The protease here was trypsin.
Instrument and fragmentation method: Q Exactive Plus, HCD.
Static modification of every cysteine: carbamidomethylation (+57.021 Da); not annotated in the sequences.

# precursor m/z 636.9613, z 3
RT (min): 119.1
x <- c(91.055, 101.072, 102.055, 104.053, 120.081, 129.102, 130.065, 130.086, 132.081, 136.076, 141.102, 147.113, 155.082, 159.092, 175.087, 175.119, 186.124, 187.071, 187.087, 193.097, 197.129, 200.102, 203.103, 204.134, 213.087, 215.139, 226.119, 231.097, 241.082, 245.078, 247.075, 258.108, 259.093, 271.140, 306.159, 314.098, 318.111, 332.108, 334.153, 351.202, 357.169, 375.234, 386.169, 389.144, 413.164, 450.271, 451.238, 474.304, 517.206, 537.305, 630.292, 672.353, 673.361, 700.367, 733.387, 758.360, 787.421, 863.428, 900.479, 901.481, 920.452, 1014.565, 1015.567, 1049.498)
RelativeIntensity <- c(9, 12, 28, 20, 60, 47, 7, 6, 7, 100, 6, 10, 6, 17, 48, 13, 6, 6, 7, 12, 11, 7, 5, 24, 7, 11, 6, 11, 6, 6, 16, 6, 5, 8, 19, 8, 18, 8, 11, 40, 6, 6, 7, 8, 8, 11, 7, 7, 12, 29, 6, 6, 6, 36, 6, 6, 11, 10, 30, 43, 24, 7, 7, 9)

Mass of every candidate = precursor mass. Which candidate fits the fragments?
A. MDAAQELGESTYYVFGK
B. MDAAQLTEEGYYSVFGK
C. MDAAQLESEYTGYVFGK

Option: B; peptide: MDAAQLTEEGYYSVFGK. Matching b and y ions: 8 for A, 13 for B and 9 for C.

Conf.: 99%
Ion assignments: Y immonium = 136.08, F immonium = 120.08, y1-H2O+ = 129.10, y3+ = 351.20, y6+ = 700.37, y5+ = 537.31, E immonium = 102.06, y2+ = 204.13, y8+ = 920.45, M immonium = 104.05, b3+ = 318.11, b2+ = 247.08, b5+ = 517.21, Q immonium = 101.07, TE internal = 231.10, LT internal = 215.14, y4+ = 450.27, LT-H2O internal = 197.13, y1+ = 147.11, y7+ = 863.43, y9+ = 1049.50, AAQ internal = 271.14, TE-H2O internal = 213.09, DAAQ internal = 386.17, AQ internal = 200.10, b6+ = 630.29, DA internal = 187.07, y1-NH3+ = 130.09, DAA internal = 258.11, EE-H2O internal = 241.08, y2-H2O+ = 186.12, TE-CO internal = 203.10, EE internal = 259.09